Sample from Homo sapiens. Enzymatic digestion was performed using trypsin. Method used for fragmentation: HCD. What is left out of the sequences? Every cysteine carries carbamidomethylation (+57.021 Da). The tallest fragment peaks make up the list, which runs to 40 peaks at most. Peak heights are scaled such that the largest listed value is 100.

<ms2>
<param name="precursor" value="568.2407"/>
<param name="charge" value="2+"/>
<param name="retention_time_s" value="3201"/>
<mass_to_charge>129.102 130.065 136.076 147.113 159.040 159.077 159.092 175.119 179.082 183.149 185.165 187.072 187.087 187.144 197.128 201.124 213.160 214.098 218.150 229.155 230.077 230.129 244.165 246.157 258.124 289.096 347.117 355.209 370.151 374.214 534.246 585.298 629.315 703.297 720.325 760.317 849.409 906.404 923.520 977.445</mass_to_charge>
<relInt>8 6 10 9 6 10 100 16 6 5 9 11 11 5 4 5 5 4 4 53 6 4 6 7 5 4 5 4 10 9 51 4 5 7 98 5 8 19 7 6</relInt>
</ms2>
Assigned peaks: 159.092 [imm. W]; 720.325 [y5]; 534.246 [y4]; 906.404 [y6]; 175.119 [y1]; 374.214 [y3]; 703.297 [y5-NH3]; 246.157 [y2]; 159.040 [b1]; 230.077 [b2]; 977.445 [y7]; 258.124 [int. AW]; 347.117 [int. WC]; 230.129 [int. AW-CO]; 289.096 [int. CQ]
Best hit: (carb)-DAWWCQAR, confident
Modifications: carbamylation on the N-terminus
Chemical formula: C49H66N16O14S
Calculated mass: 1134.4665 Da
Error: +0.3 ppm
Explained intensity: 61%
Backbone bonds with an ion: 7 of 7
From protein: Docking protein 1 (DOK1, Q99704)
Protein positions: 385-392